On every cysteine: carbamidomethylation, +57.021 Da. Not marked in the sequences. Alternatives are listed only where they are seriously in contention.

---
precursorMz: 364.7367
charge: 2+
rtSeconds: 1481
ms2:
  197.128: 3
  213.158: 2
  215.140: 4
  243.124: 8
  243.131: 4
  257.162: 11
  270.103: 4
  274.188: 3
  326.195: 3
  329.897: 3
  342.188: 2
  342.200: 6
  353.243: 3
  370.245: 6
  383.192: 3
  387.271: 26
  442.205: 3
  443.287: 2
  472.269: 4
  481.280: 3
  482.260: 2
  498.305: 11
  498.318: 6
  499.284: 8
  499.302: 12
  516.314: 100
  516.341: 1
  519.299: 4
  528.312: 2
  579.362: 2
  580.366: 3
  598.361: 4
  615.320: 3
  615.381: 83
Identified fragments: {"516.314": "y5", "615.381": "y6", "213.158": "b2", "499.284": "y5-NH3", "598.361": "y6-NH3"}
Proposed sequence: LVGLQAK
Reliability: 0.65
Measured neutral mass: 727.459 Da

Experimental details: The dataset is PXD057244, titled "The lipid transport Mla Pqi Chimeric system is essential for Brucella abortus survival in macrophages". This one is from Brucella abortus. Sample conditions: material: cell lysate; extract: Strep-tag affinity pull-down of MpcA (MagStrep XT beads). The proteins had been digested by trypsin. Note that the instrument was timsTOF Pro.